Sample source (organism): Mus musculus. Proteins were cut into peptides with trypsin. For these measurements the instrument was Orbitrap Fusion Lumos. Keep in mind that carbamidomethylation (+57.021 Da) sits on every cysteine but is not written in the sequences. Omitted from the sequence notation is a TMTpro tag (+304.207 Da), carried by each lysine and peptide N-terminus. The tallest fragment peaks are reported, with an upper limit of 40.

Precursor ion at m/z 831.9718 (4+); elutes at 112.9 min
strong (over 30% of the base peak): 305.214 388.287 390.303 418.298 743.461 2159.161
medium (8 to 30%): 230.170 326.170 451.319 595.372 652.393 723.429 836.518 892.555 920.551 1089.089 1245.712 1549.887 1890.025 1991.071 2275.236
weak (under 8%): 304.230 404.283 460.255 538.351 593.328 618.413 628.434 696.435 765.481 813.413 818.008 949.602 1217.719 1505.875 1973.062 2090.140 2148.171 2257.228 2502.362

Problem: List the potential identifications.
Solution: VLTFALSEEVRPQDTVSVIGGVAGGSK, almost certain, 99%

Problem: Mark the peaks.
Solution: {"tag ion": 305.21, "b1": 404.28, "y1": 451.32, "y2": 538.35, "y3": 595.37, "b3": 618.41, "y4": 652.39, "y5": 723.43, "b4": 765.48, "b5": 836.52, "b6": 949.60, "b17^2": 1089.09, "y11-18": 1217.72, "b11": 1549.89, "b14": 1890.03, "b15-18": 1973.06, "b15": 1991.07, "b16": 2090.14, "b17-18": 2159.16}

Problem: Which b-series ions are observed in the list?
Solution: b1, b3, b4, b5, b6, b11, b14, b15, b16 and b17.